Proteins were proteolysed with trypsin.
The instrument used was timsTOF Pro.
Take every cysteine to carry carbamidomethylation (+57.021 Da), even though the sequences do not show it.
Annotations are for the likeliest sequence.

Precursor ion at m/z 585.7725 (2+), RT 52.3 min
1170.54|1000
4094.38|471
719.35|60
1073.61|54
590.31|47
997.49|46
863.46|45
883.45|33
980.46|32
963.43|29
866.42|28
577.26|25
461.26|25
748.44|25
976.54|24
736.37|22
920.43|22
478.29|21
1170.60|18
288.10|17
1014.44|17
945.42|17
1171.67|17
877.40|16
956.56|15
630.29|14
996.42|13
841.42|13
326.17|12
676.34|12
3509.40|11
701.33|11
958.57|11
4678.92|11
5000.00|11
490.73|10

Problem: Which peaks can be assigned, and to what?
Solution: b2 = 288.10, y3-NH3 = 461.26, y3 = 478.29, y7-NH3(2+) = 490.73, parent-NH3(2+) = 577.26, y4-NH3 = 590.31, y5-NH3 = 719.35, y5 = 736.37, y6-NH3 = 866.42, y6 = 883.45, y7-NH3 = 980.46, b7 = 996.42, y7 = 997.49, parent = 1170.54

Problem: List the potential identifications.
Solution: [Acetyl]-MNFEEFRR - 99%

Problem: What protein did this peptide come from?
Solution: BTB domain-containing protein (EDS130_LOCUS20153, A0A814P871, Adineta ricciae), residues 360 to 367; number of other genes with the same peptide: 3.

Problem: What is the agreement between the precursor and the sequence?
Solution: Error in ppm: +1.4 (calculated m/z 585.7717).